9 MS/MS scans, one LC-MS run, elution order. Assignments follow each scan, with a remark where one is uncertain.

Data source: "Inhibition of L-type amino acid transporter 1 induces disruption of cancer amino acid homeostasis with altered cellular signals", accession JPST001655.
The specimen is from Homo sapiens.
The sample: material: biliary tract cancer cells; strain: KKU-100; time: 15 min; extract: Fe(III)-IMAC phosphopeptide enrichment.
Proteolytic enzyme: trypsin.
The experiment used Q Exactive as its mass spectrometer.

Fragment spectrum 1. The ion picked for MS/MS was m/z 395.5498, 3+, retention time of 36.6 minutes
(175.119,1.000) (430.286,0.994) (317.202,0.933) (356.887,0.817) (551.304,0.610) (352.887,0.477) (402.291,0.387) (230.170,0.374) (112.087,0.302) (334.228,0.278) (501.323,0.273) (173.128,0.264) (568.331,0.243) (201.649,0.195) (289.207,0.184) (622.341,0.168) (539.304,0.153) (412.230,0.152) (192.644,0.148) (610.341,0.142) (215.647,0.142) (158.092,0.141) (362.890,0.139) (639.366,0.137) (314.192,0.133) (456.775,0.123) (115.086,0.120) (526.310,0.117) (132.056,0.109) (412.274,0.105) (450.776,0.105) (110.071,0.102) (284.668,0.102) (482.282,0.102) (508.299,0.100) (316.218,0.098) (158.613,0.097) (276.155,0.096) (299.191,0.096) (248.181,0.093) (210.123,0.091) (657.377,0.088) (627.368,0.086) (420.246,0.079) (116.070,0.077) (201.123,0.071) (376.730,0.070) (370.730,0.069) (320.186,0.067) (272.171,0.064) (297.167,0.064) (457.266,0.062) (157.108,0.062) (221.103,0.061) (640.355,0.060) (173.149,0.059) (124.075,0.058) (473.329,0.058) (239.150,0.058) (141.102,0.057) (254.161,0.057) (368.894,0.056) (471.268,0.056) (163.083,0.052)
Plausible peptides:
1. [TMT6plex]-SIASS[Phospho]VRR, 0.70
2. [TMT6plex]-SIAS[Phospho]SVRR, 0.30
The peaks do not settle the modification site.
Interpreted peaks, assuming the first: 175.119 [y1]; 215.647 [y3^2]; 317.202 [b1]; 430.286 [b2]; 501.323 [b3]; 157.108 [y1-H2O]; 158.092 [y1-NH3]; 314.192 [y2-NH3]; 412.274 [b2-H2O]; 657.377 [b5-H3PO4]; 456.775 [b7-H3PO4^2]; 289.207 [a1]; 402.291 [a2]; 473.329 [a3]; 362.890 [p-H3PO4^3]; 112.087 [imm R-NH3]; 230.170 [tag ion]

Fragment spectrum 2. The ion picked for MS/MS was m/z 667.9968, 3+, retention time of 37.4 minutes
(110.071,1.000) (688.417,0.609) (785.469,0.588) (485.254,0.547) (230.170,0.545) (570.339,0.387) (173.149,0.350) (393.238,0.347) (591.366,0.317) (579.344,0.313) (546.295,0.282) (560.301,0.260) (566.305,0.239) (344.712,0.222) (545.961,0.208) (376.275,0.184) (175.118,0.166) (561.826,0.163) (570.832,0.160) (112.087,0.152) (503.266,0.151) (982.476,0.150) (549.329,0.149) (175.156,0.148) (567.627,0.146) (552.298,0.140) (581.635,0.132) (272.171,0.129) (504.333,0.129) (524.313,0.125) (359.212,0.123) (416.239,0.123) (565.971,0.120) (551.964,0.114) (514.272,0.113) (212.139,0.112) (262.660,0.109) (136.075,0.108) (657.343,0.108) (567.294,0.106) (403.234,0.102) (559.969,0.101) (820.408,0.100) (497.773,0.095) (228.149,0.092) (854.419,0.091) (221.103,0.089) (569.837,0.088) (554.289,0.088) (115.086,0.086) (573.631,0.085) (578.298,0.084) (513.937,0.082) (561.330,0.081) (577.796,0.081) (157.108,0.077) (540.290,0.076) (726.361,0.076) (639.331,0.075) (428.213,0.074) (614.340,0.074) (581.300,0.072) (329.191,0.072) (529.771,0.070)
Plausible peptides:
1. [TMT6plex]-EGSPGS[Phospho]QQHPPSQK[TMT6plex], 0.90
2. [TMT6plex]-EGS[Phospho]PGSQQHPPSQK[TMT6plex], 0.10
The peaks do not settle the modification site.
Molecular formula: C76[13C]8H135N22[15N]2O30P
Mass error: -1.8 ppm
Backbone bonds with an ion: 8 of 13
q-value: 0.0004
Order taken from the database: G2-S3, P4-G5, S6-H9
Interpreted peaks, assuming the first: 376.275 [y1]; 504.333 [y2]; 591.366 [y3]; 688.417 [y4]; 344.712 [y4^2]; 785.469 [y5]; 393.238 [y5^2]; 359.212 [b1]; 503.266 [b3]; 657.343 [b5]; 485.254 [b3-H2O]; 639.331 [b5-H2O]; 726.361 [b6-H3PO4]; 854.419 [b7-H3PO4]; 982.476 [b8-H3PO4]; 110.071 [imm H]; 230.170 [tag ion]

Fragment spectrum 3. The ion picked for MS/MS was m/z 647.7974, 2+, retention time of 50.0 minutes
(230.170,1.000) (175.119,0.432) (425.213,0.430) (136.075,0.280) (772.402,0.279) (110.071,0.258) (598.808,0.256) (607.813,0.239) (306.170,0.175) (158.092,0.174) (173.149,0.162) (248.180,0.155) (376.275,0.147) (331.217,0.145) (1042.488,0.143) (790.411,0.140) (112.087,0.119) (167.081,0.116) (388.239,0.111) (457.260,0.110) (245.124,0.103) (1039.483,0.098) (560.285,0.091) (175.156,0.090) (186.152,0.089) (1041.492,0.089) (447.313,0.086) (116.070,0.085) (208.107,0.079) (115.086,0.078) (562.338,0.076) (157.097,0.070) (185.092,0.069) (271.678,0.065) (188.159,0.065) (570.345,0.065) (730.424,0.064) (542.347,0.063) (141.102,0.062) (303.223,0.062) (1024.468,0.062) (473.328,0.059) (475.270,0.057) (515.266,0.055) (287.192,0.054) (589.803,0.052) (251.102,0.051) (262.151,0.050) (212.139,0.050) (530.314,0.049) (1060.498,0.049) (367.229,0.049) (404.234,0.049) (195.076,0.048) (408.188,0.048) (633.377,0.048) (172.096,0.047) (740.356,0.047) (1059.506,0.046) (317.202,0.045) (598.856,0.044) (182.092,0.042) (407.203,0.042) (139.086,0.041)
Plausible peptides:
1. [TMT6plex]-TGS[Phospho]LSDYSR, 0.85
2. [TMT6plex]-TGSLS[Phospho]DYSR, 0.10
The peaks do not settle the modification site.
Molecular formula: C48[13C]4H85N13[15N]O22P
Mass error: -0.2 ppm
Backbone bonds with an ion: 6 of 8
Order taken from the database: L4-D6
Interpreted peaks, assuming the first: 175.119 [y1]; 262.151 [y2]; 425.213 [y3]; 740.356 [y6]; 331.217 [b1]; 388.239 [b2]; 158.092 [y1-NH3]; 245.124 [y2-NH3]; 407.203 [y3-H2O]; 408.188 [y3-NH3]; 457.260 [b3-H3PO4]; 570.345 [b4-H3PO4]; 772.402 [b6-H3PO4]; 303.223 [a1]; 598.808 [p-H3PO4^2]; 112.087 [imm R-NH3]; 136.075 [imm Y]; 230.170 [tag ion]

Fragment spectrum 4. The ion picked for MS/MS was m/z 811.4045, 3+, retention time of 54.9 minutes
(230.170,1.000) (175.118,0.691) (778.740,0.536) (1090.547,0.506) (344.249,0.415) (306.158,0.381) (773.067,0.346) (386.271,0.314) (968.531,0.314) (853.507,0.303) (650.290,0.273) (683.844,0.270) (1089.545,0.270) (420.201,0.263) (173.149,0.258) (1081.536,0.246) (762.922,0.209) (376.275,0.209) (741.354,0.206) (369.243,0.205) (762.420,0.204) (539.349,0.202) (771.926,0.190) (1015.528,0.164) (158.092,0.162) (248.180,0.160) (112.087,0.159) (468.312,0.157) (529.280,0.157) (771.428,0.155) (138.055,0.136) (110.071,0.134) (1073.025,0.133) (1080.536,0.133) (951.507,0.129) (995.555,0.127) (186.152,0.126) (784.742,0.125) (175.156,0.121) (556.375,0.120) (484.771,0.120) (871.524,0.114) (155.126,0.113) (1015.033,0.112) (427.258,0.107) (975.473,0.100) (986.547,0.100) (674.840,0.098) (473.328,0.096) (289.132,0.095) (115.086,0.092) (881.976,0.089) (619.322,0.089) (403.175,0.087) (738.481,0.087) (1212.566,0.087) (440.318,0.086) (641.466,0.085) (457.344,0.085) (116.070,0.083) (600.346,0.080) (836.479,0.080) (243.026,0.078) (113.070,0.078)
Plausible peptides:
1. [TMT6plex]-RVALS[Phospho]DDETK[TMT6plex]ETENMR, 0.99
Molecular formula: C91[13C]8H169N26[15N]2O38PS
Mass error: +4.0 ppm
Backbone bonds with an ion: 9 of 15
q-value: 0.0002
Order taken from the database: V2-A3, L4-D6, T9-E11, T12-E13
Interpreted peaks: 175.118 [y1]; 306.158 [y2]; 420.201 [y3]; 650.290 [y5]; 619.322 [y8^2]; 683.844 [y9^2]; 741.354 [y10^2]; 386.271 [b1]; 556.375 [b3]; 158.092 [y1-NH3]; 289.132 [y2-NH3]; 403.175 [y3-NH3]; 674.840 [y9-H2O^2]; 468.312 [b2-NH3]; 539.349 [b3-NH3]; 738.481 [b5-H3PO4]; 853.507 [b6-H3PO4]; 427.258 [b6-H3PO4^2]; 968.531 [b7-H3PO4]; 484.771 [b7-H3PO4^2]; 1015.033 [b14-H3PO4^2]; 457.344 [a2]; 778.740 [p-H3PO4^3]; 112.087 [imm R-NH3]; 230.170 [tag ion]; 1015.528 [b14-H3PO4^2 13C]

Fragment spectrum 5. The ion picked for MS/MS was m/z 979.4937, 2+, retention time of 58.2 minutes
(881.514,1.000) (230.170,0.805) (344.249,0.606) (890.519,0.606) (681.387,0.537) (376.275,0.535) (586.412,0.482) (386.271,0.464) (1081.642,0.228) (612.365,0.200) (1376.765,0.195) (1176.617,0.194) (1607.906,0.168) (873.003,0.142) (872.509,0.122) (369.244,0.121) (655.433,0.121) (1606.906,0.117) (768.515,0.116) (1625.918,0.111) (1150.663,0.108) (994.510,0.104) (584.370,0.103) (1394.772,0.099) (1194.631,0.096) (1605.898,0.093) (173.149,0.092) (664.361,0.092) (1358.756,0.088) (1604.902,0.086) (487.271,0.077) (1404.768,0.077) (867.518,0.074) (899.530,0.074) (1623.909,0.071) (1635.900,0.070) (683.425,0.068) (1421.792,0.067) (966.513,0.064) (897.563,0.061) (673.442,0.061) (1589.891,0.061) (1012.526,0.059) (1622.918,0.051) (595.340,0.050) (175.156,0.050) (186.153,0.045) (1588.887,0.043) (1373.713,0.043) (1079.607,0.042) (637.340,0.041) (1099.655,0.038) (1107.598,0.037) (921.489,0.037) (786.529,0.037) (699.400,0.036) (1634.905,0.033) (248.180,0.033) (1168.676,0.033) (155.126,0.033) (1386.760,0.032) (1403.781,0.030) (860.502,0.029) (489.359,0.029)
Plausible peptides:
1. [TMT6plex]-RPES[Phospho]PSEIS[Phospho]PIK[TMT6plex], 0.90
2. [TMT6plex]-RPESPS[Phospho]EIS[Phospho]PIK[TMT6plex], 0.05
The peaks do not settle the modification site.
Molecular formula: C74[13C]8H140N18[15N]2O30P2
Mass error: -0.0 ppm
Backbone bonds with an ion: 5 of 11
Order taken from the database: P2-E3, S4-S9
Interpreted peaks, assuming the first: 376.275 [y1]; 489.359 [y2]; 586.412 [y3]; 386.271 [b1]; 612.365 [b3]; 655.433 [y4-H3PO4]; 768.515 [y5-H3PO4]; 897.563 [y6-H3PO4]; 1081.642 [y8-H3PO4]; 595.340 [b3-NH3]; 681.387 [b4-H3PO4]; 994.510 [b7-H3PO4]; 1107.598 [b8-H3PO4]; 584.370 [a3]; 230.170 [tag ion]

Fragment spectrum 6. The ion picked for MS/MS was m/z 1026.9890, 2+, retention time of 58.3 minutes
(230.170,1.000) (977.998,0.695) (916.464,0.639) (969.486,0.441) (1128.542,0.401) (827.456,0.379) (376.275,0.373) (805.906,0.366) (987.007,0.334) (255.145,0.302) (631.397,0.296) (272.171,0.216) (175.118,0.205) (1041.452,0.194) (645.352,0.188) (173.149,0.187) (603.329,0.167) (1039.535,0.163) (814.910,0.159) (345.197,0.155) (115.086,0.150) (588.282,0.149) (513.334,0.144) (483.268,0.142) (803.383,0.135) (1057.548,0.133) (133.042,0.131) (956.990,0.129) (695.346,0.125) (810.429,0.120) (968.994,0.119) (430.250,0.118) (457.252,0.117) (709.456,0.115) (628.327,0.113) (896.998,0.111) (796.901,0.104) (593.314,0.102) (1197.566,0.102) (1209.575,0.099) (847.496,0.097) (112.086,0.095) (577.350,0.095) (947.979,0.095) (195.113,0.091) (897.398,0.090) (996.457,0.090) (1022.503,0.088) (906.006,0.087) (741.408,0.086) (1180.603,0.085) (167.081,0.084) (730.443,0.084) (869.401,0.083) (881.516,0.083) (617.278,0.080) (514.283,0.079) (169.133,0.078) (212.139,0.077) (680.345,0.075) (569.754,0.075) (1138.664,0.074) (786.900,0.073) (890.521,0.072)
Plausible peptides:
1. [TMT6plex]-DSGRLS[Phospho]PDLSVC[Carbamidomethyl]GQPR, 0.99
Molecular formula: C78[13C]4H139N25[15N]O31PS
Mass error: -1.4 ppm
Backbone bonds with an ion: 9 of 15
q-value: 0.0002
Order taken from the database: S2-R4, L5-S6, P7-D8, S10-V11, G13-Q14
Interpreted peaks: 175.118 [y1]; 272.171 [y2]; 457.252 [y4]; 617.278 [y5]; 803.383 [y7]; 916.464 [y8]; 1128.542 [y10]; 345.197 [b1]; 645.352 [b4]; 255.145 [y2-NH3]; 1197.566 [y11-H3PO4]; 805.906 [y15-H3PO4^2]; 628.327 [b4-NH3]; 741.408 [b5-NH3]; 827.456 [b6-H3PO4]; 1039.535 [b8-H3PO4]; 977.998 [p-H3PO4^2]; 112.086 [imm R-NH3]; 133.042 [imm C(cam)]; 230.170 [tag ion]

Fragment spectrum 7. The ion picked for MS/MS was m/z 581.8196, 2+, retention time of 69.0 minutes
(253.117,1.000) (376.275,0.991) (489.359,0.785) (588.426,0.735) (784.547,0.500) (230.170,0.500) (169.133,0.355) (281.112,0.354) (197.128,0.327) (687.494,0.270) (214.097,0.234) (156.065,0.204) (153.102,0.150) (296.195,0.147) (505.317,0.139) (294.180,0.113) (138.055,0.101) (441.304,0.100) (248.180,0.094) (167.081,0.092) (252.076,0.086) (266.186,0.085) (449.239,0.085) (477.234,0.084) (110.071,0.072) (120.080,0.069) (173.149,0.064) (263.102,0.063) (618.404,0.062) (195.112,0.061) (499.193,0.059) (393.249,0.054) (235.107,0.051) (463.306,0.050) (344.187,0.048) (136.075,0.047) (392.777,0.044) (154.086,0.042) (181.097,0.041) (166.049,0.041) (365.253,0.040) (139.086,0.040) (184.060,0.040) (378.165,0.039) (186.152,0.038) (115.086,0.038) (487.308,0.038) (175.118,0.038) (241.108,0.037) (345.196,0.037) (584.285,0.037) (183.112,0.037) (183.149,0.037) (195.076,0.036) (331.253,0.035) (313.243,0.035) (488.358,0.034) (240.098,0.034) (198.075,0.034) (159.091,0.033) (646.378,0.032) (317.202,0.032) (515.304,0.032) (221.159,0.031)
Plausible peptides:
1. [TMT6plex]-DGGC[Carbamidomethyl]PAK[TMT6plex], 0.85
Molecular formula: C43[13C]8H85N11[15N]2O15S
Mass error: +2.5 ppm
Backbone bonds with an ion: 2 of 6
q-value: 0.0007
Order taken from the database: G2-A6
Interpreted peaks: 376.275 [y1]; 345.196 [b1]; 344.187 [y4-NH3^2]; 317.202 [a1]; 230.170 [tag ion]

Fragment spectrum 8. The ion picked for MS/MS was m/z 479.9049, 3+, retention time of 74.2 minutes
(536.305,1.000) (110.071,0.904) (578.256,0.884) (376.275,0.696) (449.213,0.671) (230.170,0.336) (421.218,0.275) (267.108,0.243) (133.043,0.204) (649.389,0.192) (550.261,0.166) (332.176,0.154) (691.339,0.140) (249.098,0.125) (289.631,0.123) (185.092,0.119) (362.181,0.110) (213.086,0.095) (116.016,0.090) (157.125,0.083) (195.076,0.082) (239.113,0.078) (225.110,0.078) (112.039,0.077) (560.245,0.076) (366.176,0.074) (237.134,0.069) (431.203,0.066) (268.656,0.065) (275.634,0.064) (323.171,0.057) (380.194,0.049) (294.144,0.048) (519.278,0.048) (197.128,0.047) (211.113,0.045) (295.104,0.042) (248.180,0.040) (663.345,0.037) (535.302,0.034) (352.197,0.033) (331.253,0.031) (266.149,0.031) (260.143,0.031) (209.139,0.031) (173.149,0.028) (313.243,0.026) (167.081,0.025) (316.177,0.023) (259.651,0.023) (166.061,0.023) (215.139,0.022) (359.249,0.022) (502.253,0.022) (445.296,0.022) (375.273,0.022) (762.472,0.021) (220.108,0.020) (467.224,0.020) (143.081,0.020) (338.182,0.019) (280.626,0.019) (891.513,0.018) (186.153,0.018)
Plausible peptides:
1. [Acetyl]-S[Phospho]TVHEILC[Carbamidomethyl]K[TMT6plex], 0.85
2. [Acetyl]-ST[Phospho]VHEILC[Carbamidomethyl]K[TMT6plex], 0.15
The peaks do not settle the modification site.
Molecular formula: C56[13C]4H102N14[15N]O21PS
Mass error: -0.6 ppm
Backbone bonds with an ion: 5 of 8
Order taken from the database: S1-H4
Interpreted peaks, assuming the first: 376.275 [y1]; 536.305 [y2]; 268.656 [y2^2]; 649.389 [y3]; 762.472 [y4]; 891.513 [y5]; 359.249 [y1-NH3]; 519.278 [y2-NH3]; 260.143 [y2-NH3^2]; 213.086 [b2-H3PO4]; 449.213 [b4-H3PO4]; 225.110 [b4-H3PO4^2]; 578.256 [b5-H3PO4]; 289.631 [b5-H3PO4^2]; 691.339 [b6-H3PO4]; 209.139 [internal VH-CO]; 237.134 [internal VH]; 239.113 [internal HE-CO]; 249.098 [internal HE-H2O]; 267.108 [internal HE]; 338.182 [internal TVH]; 362.181 [internal HEI-H2O]; 366.176 [internal VHE]; 380.194 [internal HEI]; 467.224 [internal TVHE]; 110.071 [imm H]; 133.043 [imm C(cam)]; 230.170 [tag ion]

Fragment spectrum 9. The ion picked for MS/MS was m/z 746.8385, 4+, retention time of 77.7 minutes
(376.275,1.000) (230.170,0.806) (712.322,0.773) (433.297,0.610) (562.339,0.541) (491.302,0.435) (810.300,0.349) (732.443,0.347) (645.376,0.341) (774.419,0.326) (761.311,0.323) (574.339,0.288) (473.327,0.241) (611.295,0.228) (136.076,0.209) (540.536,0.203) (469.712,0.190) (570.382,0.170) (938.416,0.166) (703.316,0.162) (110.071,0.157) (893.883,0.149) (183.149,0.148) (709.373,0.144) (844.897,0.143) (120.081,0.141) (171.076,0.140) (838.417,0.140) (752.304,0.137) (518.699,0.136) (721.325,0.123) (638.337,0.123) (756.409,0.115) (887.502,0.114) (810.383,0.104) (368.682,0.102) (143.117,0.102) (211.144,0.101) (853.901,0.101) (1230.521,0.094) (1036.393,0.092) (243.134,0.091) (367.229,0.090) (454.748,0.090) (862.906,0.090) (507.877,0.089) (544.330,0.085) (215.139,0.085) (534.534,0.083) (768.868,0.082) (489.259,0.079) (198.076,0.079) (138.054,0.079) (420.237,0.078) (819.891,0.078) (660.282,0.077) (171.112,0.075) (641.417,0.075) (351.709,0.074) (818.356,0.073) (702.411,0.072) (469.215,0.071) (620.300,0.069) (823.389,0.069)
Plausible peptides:
1. [TMT6plex]-ASSARHS[Phospho]S[Phospho]EDSDITSLIEAM[Oxidation]DK[TMT6plex], 0.45
2. [TMT6plex]-ASSARHS[Phospho]SEDS[Phospho]DITSLIEAM[Oxidation]DK[TMT6plex], 0.35
The peaks do not settle the modification site.
Interpreted peaks, assuming the first: 376.275 [y1]; 491.302 [y2]; 638.337 [y3]; 709.373 [y4]; 838.417 [y5]; 702.411 [b5]; 351.709 [b5^2]; 420.237 [b6^2]; 810.300 [b12^2]; 540.536 [b12^3]; 574.339 [y3-CH4SO]; 645.376 [y4-CH4SO]; 774.419 [y5-CH4SO]; 887.502 [y6-CH4SO]; 454.748 [b7-H3PO4^2]; 660.282 [b10-H3PO4^2]; 761.311 [b12-H3PO4^2]; 110.071 [imm H]; 230.170 [tag ion]